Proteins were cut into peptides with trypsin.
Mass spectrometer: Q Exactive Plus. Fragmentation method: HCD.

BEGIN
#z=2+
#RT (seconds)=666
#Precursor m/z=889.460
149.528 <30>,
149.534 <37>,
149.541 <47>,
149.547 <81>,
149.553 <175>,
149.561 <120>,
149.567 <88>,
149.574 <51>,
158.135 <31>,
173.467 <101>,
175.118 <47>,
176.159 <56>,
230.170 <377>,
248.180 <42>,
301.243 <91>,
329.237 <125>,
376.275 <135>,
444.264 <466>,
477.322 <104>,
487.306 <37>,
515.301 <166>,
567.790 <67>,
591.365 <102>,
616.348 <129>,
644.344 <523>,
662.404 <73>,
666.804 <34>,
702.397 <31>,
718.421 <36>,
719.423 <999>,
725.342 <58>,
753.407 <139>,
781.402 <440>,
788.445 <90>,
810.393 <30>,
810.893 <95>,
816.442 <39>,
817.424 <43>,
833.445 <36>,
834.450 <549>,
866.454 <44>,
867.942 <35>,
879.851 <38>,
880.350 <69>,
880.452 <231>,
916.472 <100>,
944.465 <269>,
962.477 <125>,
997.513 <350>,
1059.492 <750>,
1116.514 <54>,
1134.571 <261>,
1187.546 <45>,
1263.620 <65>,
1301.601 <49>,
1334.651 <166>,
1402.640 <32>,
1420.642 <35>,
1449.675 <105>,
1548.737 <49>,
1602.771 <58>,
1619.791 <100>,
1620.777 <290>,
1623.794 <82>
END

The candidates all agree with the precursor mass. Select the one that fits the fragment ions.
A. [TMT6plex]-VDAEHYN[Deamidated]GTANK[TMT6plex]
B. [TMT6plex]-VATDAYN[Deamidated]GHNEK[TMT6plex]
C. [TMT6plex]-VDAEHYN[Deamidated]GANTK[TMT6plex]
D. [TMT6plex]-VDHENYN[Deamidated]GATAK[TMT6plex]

C = [TMT6plex]-VDAEHYN[Deamidated]GANTK[TMT6plex].

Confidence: confident
Matched peaks: y1 (376.28), y2 (477.32), y3 (591.37), y4 (662.40), y5 (719.42), y6 (834.45), y7 (997.51), y8 (1134.57), y8(2+) (567.79), y9 (1263.62), y10 (1334.65), y11 (1449.68), y11(2+) (725.34), b1 (329.24), b2 (444.26), b3 (515.30), b4 (644.34), b5 (781.40), b6 (944.47), b7 (1059.49), b8 (1116.51), b9 (1187.55), b10 (1301.60), b11 (1402.64), y5-NH3 (702.40), y6-H2O (816.44), y6-NH3 (817.42), a1 (301.24), a3 (487.31), a4 (616.35), a5 (753.41), a6 (916.47), parent-H2O(2+) (880.45), cleaved tag (230.17)